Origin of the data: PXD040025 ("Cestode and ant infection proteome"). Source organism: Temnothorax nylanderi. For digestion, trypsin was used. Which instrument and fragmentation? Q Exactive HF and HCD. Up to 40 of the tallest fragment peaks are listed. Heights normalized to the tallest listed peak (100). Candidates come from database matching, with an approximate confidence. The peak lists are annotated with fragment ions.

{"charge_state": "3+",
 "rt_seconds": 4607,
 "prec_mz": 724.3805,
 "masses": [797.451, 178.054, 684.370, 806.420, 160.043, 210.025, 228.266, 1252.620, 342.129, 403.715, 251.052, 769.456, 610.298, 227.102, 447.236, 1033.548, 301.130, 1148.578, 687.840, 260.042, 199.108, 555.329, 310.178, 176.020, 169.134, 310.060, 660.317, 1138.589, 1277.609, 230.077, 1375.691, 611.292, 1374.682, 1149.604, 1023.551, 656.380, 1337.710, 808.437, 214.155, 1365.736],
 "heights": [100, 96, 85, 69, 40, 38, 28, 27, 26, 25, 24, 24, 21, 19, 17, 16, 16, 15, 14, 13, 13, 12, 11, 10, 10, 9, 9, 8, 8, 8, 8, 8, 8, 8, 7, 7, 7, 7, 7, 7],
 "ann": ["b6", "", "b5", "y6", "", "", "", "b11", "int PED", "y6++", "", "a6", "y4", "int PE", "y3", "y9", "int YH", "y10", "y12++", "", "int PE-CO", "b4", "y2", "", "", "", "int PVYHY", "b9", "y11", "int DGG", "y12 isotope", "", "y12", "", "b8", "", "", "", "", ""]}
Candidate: [Carbamidomethyl]-RLVEELPEDGGLPVYHYK
Estimated confidence: 0.50
Not ruled out: RLVE[Carbamidomethyl]ELPEDGGLPVYHYK - 0.15
Same sequence; the site is what is uncertain.